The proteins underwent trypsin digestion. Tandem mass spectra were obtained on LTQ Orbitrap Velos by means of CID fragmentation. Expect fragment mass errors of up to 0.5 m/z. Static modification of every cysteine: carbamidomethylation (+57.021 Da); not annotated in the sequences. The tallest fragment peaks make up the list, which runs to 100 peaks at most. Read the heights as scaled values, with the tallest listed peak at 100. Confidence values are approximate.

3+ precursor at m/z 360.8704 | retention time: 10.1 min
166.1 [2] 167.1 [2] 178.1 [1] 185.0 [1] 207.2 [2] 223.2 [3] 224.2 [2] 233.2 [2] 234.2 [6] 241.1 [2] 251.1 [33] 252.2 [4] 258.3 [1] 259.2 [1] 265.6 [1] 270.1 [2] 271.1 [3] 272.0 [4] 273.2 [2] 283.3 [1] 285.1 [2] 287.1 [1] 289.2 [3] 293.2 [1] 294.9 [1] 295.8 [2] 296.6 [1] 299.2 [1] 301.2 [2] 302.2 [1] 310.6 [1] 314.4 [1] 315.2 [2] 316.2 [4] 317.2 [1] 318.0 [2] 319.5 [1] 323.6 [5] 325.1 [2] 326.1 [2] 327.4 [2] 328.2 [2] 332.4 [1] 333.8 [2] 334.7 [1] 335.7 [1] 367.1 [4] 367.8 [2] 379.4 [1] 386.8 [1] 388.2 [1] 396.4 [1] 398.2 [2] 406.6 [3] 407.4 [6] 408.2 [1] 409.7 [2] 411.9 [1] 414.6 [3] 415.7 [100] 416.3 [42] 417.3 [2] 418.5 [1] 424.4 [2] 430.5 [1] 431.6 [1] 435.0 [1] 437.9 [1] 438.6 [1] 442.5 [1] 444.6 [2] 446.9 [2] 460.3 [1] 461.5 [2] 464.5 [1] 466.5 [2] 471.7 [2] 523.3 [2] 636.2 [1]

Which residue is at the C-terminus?
Arginine, written R.

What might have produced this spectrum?
LHPPLNHSR(+10.01) (99%)

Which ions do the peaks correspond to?
367.1 (y(6)^2+); 415.7 (y(7)^2+); 251.1 (b(2)); 233.2 (b(2)-H2O)

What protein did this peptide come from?
Insulin receptor substrate 1 (IRS1, P35568), residues 365 to 373.

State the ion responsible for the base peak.
The ion at m/z 415.7 is y(7)^2+, corresponding to the last 7 residues (PPLNHSR), charge 2+.

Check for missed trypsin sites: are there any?
No site was missed.

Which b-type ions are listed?
b2.